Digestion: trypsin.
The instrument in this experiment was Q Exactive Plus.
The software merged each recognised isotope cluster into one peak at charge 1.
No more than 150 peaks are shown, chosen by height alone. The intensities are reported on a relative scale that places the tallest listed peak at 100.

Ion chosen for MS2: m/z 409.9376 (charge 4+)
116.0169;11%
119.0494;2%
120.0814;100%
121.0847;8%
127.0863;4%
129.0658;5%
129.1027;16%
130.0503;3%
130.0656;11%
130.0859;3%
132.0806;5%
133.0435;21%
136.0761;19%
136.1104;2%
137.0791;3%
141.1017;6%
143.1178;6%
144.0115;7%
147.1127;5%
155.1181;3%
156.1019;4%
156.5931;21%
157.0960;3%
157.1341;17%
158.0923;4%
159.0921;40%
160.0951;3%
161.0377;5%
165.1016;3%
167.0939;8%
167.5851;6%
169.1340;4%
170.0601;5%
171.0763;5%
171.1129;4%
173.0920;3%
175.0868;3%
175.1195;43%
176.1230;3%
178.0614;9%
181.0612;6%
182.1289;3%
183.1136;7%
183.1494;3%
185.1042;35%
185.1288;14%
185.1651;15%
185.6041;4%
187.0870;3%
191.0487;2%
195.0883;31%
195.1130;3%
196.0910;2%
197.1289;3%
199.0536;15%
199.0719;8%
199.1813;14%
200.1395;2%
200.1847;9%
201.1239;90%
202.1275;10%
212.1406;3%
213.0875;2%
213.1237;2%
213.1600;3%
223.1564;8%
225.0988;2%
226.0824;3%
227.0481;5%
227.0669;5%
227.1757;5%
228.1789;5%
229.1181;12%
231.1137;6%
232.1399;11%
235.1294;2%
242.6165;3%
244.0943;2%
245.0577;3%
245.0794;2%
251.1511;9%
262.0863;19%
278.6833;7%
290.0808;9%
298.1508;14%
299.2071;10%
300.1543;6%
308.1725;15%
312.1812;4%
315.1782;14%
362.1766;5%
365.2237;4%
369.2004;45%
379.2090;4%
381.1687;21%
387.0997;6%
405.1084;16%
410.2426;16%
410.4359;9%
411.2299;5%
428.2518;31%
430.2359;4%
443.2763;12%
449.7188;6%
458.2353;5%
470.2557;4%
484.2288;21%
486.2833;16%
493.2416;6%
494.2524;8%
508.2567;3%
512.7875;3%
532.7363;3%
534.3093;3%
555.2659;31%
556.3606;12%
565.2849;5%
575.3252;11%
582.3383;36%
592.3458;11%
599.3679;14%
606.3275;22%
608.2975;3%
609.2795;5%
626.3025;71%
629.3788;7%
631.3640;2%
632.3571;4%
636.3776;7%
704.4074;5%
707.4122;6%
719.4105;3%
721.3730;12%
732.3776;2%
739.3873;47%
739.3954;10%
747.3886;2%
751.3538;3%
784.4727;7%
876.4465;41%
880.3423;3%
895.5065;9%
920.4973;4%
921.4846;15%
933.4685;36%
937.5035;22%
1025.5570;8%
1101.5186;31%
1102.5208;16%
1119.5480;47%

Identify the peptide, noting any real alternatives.
C(cam)EDIWGHLAADGHR, 99%

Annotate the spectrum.
175.1195 = y1 | 312.1812 = y2 | 156.5931 = y2++ | 369.2004 = y3 | 185.1042 = y3++ | 484.2288 = y4 | 242.6165 = y4++ | 555.2659 = y5 | 626.3025 = y6 | 739.3873 = y7 | 876.4465 = y8 | 933.4685 = y9 | 1119.5480 = y10 | 290.0808 = b2 | 405.1084 = b3 | 158.0923 = y1-NH3 | 608.2975 = y6-H2O | 609.2795 = y6-NH3 | 721.3730 = y7-H2O | 458.2353 = y9-H2O++ | 387.0997 = b3-H2O | 880.3423 = b7-H2O | 532.7363 = b9-H2O++ | 133.0435 = a1 | 262.0863 = a2 | 244.0943 = internal ADG | 308.1725 = internal GHL | 379.2090 = internal GHLA | 381.1687 = internal WGH | 494.2524 = internal IWGH | 159.0921 = immonium W | 157.0960 = y2++ iso1 | 160.0951 = immonium W iso1 | 176.1230 = y1 iso1 | 185.6041 = y3++ iso1

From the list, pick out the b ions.
b2 and b3.

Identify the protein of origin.
ATP-dependent RNA helicase RhlB (rhlB, A0AB37VP67), residues 269 to 282.

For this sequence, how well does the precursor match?
By calculation the m/z is 409.9376, which means an error of 0.0 ppm.

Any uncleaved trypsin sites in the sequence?
None present.